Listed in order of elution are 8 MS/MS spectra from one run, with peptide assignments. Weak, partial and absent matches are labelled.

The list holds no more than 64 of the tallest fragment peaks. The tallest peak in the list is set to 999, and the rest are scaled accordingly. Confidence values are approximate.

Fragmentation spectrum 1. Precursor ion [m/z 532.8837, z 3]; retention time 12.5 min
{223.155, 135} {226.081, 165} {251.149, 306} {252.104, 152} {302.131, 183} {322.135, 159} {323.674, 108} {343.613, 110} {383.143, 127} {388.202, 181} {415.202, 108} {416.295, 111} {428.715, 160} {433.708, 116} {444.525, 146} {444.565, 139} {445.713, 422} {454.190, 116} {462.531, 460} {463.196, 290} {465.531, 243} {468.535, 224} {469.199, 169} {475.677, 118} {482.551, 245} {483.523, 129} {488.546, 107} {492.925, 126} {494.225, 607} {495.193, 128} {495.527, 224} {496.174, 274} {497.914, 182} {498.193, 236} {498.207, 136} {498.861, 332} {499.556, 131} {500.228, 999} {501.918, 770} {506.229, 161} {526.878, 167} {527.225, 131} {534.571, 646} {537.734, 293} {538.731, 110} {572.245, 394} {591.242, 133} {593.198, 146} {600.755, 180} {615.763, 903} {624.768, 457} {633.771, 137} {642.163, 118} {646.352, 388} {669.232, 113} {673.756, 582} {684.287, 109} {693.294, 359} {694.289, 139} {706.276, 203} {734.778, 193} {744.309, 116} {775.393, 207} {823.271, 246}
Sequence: LHSSS(ph)DDEDDRLK - 65%; else LHS(ph)SSDDEDDRLK - 25%; else LHSS(ph)SDDEDDRLK - 10%
The fragments leave the site open.
Observed mass: 1595.629 Da
Peak labels for the first candidate: 500.228 precursor-H3PO4^3+, 494.225 y8-H2O^2+, 673.756 y11^2+, 624.768 y11-H3PO4^2+, 445.713 y7^2+, 646.352 y5, 693.294 y12-H3PO4^2+, 251.149 b2, 537.734 y9-H3PO4^2+, 495.527 y12^3+ 13C, 775.393 y6, 388.202 y6^2+, 526.878 precursor-H2O^3+, 223.155 a2, 495.193 y12^3+, 669.232 b11^2+, 416.295 y3, 323.674 y5^2+

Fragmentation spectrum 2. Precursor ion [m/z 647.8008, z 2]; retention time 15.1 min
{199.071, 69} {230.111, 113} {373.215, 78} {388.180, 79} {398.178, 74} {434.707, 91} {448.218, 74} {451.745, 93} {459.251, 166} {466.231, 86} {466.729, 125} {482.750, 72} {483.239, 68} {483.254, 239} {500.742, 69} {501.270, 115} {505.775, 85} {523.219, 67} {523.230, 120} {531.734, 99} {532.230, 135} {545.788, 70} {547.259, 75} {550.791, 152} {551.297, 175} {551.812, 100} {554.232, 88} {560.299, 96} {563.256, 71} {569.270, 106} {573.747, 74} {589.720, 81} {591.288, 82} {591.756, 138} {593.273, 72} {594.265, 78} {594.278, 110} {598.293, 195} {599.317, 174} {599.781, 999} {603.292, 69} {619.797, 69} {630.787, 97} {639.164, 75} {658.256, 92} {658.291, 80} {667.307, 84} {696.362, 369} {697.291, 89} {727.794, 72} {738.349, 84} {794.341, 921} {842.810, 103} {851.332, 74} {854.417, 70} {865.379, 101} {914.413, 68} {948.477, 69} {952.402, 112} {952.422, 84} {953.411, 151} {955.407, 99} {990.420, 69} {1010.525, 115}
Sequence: LTQSAPAS(ph)PTNK - 85%
Molecular formula: C51H88N15O22P; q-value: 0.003; Observed mass: 1293.587 Da; Stretches of unproven order: L1-Q3, A7-S8, P9-K12
Peak labels: 794.341 y7, 696.362 y7-H3PO4, 483.254 b5-H2O, 599.317 y6-H3PO4, 459.251 y4, 532.230 y10-NH3^2+, 501.270 b5, 865.379 y8, 531.734 y10-H2O^2+, 697.291 y6, 952.422 y9, 388.180 internal TQSA

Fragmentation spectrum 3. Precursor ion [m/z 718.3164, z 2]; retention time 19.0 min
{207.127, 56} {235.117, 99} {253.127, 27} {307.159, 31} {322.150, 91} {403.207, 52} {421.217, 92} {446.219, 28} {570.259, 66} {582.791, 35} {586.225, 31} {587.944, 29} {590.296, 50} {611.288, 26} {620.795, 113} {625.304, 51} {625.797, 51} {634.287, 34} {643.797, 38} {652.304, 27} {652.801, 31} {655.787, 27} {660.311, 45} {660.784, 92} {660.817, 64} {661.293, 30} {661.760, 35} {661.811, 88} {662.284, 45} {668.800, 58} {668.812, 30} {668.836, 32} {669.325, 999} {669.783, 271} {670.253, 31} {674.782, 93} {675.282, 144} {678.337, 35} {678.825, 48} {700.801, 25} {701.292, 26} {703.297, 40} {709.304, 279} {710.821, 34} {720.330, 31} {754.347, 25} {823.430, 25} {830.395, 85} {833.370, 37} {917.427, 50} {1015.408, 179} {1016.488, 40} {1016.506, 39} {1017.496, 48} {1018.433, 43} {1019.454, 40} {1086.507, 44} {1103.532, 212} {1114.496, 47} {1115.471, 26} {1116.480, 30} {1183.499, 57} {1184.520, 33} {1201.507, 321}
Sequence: PHSVSLNDT(ph)ETR - 60%; else PHSVSLNDTET(ph)R - 40%
The fragments leave the site open.
Observed mass: 1434.618 Da
Peak labels for the first candidate: 669.325 precursor-H3PO4^2+, 1201.507 y10, 709.304 precursor-H2O^2+, 669.783 y11^2+, 1103.532 y10-H3PO4, 1015.408 y8, 620.795 y11-H3PO4^2+, 235.117 b2, 421.217 b4, 660.784 y11-H2O^2+, 322.150 b3, 830.395 y7-H3PO4, 1183.499 y10-H2O, 207.127 a2, 403.207 b4-H2O, 917.427 y8-H3PO4, 1114.496 y9, 1016.506 y9-H3PO4, 833.370 b8-NH3, 586.225 y4

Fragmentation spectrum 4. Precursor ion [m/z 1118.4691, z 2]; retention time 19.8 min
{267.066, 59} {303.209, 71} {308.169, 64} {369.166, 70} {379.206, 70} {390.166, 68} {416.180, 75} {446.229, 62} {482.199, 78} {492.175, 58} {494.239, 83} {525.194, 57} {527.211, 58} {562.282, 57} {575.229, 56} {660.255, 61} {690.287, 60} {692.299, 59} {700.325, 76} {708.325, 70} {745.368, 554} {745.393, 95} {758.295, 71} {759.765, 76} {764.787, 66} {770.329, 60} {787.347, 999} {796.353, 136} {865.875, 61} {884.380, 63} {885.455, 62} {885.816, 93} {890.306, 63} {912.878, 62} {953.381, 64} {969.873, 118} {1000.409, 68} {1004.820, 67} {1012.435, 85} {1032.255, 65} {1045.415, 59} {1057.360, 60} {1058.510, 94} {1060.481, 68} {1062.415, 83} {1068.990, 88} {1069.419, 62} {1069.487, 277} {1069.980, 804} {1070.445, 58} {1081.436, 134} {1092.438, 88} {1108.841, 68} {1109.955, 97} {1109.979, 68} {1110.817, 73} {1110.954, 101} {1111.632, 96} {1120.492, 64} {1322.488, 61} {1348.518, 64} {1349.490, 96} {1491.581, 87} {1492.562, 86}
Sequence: VHAADSSQSES(ph)PSQPSDADIK - 70%; else VHAADSSQSESPS(ph)QPSDADIK - 10%
The fragments leave the site open.
Observed mass: 2234.924 Da
Peak labels for the first candidate: 745.368 y7, 1069.487 precursor-H3PO4^2+, 796.353 b8, 1081.436 b11-H3PO4, 1109.955 precursor-NH3^2+, 1491.581 b14, 1012.435 b10, 494.239 b5, 379.206 b4, 1000.409 y19^2+, 308.169 b3, 1045.415 b20^2+

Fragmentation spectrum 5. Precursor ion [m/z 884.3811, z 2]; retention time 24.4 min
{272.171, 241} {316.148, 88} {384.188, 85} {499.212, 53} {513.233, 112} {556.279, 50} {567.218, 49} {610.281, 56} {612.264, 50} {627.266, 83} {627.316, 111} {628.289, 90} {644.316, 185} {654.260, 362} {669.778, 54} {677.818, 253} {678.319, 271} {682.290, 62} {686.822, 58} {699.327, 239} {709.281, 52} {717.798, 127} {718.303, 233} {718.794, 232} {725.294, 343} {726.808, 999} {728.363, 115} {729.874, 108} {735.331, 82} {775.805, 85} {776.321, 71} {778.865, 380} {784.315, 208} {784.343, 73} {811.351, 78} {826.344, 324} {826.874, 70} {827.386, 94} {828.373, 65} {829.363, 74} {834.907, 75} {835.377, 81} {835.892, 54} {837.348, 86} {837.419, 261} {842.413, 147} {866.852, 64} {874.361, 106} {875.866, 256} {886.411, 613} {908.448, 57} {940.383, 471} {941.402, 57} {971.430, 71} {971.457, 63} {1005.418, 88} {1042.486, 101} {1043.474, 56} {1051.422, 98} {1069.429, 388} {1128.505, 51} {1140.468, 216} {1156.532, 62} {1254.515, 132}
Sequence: SLDPTNAENTASQS(ph)PR - 98%
Molecular formula: C67H111N22O32P; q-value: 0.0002; Observed mass: 1766.748 Da; Stretches of unproven order: S1-L2, P4-T5, Q13-S14, P15-R16
Peak labels: 726.808 y13^2+, 940.383 y8, 1069.429 y9, 654.260 y5, 725.294 y6, 826.344 y7, 678.319 y13-H3PO4^2+ 13C, 875.866 precursor-NH3^2+, 677.818 y13-H3PO4^2+, 272.171 y2, 699.327 b7, 718.303 y13-NH3^2+, 1140.468 y10, 784.315 y14^2+, 842.413 y8-H3PO4, 1254.515 y11, 717.798 y13-H2O^2+, 728.363 y7-H3PO4, 513.233 internal PTNAE, 627.316 y6-H3PO4, 1042.486 y10-H3PO4, 1051.422 y9-H2O, 628.289 b6, 316.148 b3, 775.805 y14-NH3^2+, 384.188 internal PTNA, 735.331 y14-H3PO4^2+, 835.377 precursor-H3PO4^2+, 811.351 b8-NH3, 828.373 b8, 971.457 y9-H3PO4, 1156.532 y11-H3PO4, 1043.474 b10, 610.281 b6-H2O, 669.778 y12-NH3^2+, 556.279 y5-H3PO4, 567.218 y4

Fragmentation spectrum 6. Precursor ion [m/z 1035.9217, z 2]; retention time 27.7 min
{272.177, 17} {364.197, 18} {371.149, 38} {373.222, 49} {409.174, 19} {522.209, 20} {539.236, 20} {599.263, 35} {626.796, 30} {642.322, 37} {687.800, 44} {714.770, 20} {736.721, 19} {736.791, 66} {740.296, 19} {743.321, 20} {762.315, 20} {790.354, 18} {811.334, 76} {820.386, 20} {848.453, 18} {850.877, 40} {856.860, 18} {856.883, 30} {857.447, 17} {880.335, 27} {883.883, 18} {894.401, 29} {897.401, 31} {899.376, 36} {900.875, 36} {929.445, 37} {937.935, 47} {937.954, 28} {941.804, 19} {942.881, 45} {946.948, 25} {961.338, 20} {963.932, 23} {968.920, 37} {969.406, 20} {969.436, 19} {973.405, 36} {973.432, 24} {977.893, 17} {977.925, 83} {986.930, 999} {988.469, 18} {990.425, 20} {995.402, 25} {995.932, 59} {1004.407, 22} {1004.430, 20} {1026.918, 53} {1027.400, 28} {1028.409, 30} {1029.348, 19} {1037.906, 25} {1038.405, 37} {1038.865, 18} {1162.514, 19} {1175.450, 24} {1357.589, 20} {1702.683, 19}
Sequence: no peptide assigned
Observed mass: 2069.829 Da

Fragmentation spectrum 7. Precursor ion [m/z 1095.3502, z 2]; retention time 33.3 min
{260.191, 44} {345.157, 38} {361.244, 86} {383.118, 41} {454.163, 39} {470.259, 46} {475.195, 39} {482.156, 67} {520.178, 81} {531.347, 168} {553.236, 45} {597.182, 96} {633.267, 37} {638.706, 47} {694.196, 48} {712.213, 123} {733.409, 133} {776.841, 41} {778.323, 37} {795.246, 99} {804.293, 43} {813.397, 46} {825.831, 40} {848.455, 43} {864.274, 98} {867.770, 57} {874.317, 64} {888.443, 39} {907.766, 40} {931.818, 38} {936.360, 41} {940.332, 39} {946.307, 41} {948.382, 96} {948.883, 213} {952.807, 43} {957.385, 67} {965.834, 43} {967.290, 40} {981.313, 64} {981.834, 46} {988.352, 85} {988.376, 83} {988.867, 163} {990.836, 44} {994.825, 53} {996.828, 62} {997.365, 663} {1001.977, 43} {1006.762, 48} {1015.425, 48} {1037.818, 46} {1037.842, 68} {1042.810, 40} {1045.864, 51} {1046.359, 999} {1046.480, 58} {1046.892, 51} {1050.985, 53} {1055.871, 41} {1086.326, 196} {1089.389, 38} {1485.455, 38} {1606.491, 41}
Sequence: GGDDHDDT(ph)S(ph)DS(ph)DSDGLTLK - 95%
Molecular formula: C75H119N22O48P3; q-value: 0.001; Observed mass: 2188.686 Da; Stretches of unproven order: G1-H5, T8-D10, S11-D12, S13-D14, G15-L16, L18-K19
Peak labels: 1046.359 precursor-H3PO4^2+, 1086.326 precursor-H2O^2+, 531.347 y5, 733.409 y7, 712.213 b7, 795.246 b8-H3PO4, 597.182 b6, 361.244 y3, 482.156 b5, 874.317 y15-H3PO4^2+, 694.196 b7-H2O, 1015.425 y9, 260.191 y2, 454.163 a5, 931.818 y16-H3PO4^2+

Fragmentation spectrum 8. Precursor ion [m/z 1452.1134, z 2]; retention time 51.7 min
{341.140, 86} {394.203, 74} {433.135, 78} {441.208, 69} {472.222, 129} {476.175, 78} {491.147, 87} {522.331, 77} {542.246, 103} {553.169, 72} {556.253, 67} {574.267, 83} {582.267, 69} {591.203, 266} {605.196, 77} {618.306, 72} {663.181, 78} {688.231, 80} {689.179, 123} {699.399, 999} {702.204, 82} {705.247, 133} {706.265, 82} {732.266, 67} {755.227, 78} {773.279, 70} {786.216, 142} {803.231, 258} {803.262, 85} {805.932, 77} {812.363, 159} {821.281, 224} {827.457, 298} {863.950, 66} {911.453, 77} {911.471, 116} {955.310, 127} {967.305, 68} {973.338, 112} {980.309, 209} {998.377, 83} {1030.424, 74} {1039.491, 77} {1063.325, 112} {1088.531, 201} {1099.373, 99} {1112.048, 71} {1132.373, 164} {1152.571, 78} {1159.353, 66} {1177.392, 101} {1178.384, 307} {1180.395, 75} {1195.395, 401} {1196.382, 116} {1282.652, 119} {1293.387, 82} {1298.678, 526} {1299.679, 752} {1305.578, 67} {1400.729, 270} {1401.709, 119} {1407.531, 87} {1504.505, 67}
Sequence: AS(ph)GDYDNDC(cam)TNPITPLC(cam)TQPDQVIK selected as M+1 - 75%; else ASGDYDNDC(cam)TNPIT(ph)PLC(cam)TQPDQVIK selected as M+1 - 10%
The fragments leave the site open.
Observed mass: 2902.212 Da (M+1 peak)
Peak labels for the first candidate: 699.399 y6, 1299.679 y11 13C, 1298.678 y11, 1195.395 b11-H3PO4, 827.457 y7, 591.203 b6-H3PO4, 803.231 b7, 980.309 b9-H3PO4, 1088.531 y9, 705.247 b7-H3PO4, 472.222 internal TPLC(cam), 689.179 b6, 911.471 y8-NH3, 1293.387 b11, 476.175 b5-H3PO4, 522.331 internal PITPL

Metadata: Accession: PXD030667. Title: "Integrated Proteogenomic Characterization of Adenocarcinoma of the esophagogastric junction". Source species: Homo sapiens. Proteogenomic study of adenocarcinoma of the esophagogastric junction (AEG), profiling the proteome and phosphoproteome of tumor tissues and paired normal adjacent tissues from 103 untreated patients. Tumor versus normal differences and proteomic subtypes of tumors were examined. Tissue ground in liquid nitrogen, Triton X-100 lysis, TCA precipitation, trypsin digestion; IMAC phosphopeptide enrichment for phosphoproteome; nanoElute nanoLC on 25 cm C18 column, timsTOF Pro in PASEF mode. The sample was digested using trypsin.